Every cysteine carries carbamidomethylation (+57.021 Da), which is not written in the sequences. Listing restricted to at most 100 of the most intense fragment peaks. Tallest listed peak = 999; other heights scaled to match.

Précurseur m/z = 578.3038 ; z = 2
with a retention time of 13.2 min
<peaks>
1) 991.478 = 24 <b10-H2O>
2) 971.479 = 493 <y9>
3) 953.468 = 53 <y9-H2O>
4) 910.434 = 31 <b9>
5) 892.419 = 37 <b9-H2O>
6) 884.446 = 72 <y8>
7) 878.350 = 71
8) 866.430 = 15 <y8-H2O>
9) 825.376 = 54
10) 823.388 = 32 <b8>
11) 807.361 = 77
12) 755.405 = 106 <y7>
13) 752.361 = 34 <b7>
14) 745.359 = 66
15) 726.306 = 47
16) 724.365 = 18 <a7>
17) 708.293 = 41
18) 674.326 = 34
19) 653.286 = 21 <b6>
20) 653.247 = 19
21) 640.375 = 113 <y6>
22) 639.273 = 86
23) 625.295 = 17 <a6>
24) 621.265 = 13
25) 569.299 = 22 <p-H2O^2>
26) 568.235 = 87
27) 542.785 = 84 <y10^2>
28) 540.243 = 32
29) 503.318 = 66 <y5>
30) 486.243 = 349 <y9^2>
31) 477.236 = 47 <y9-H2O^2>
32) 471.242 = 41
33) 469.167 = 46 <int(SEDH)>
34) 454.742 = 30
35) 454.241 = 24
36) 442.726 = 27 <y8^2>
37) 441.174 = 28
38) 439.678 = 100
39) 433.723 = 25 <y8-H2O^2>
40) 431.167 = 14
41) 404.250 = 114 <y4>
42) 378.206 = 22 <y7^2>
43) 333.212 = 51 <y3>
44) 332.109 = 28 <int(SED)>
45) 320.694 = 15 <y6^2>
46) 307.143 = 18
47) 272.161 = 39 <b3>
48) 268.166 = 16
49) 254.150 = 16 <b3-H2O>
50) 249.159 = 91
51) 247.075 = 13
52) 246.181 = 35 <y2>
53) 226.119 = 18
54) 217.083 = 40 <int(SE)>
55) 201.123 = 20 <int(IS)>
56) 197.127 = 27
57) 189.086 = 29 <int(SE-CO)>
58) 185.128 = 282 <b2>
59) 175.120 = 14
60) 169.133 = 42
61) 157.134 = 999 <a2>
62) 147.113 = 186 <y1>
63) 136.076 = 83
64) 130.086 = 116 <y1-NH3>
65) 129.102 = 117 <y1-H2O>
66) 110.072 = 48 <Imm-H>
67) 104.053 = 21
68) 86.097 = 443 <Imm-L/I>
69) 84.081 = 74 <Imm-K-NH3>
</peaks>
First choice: AISEDHVASVK
ID confidence: near certain, 99%
Formula: C49H82N14O18
Intensity explained: 78%
Bond coverage: 10 of 10
Protein match: Echinoderm microtubule-associated protein-like 4 (EML4, Q9HC35)
Position in protein: 53-63
Precursor neutral mass: 1154.593 Da

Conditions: The sample is from Homo sapiens. Experimental condition: run type: fraction series; strain: Hep3B; material: cells; health: hepatocellular carcinoma; method: Q Exactive, data-dependent LC-MS/MS; fraction: fraction 20. These are HCD spectra.